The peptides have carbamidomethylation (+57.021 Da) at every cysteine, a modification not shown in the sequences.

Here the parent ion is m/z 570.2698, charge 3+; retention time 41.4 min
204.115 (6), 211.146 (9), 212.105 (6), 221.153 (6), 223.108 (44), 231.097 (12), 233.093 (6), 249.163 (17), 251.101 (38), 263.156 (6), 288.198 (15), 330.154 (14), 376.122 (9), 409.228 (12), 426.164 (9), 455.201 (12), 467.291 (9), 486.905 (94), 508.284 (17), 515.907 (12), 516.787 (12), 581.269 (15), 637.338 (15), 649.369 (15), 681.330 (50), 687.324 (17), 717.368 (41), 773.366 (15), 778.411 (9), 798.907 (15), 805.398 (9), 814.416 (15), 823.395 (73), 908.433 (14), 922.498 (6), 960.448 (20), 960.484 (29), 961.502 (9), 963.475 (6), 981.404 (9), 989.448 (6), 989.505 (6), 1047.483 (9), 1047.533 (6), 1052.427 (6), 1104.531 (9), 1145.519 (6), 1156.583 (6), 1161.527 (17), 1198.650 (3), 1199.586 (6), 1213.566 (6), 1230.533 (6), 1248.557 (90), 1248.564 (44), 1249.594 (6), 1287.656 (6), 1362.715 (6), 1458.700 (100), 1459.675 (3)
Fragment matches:
- a2, 223.108
- b2-H2O, 233.093
- b2, 251.101
- y14(3+), 486.905
- y4, 508.284
- y11(2+), 581.269
- y5, 637.338
- y13(2+), 681.330
- y15(2+), 773.366
- y7-H2O, 805.398
- y7, 823.395
- y8, 960.448
- y9, 1047.483
- y11, 1161.527
- y12-H2O, 1230.533
- y12, 1248.557
- y14, 1458.700
Best hit: YSPISGGSHGEEVFSR
Confidence: 99%
Modifications: none; Mass error: +1.3 ppm; Explained intensity: 57%; Cleavages seen: 10 of 15; Residues whose order the peaks leave open: G10-E11, V13-R16

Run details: Sample: Oncorhynchus mykiss. Proteolytic enzyme: trypsin. Spectra were acquired on TripleTOF 5600.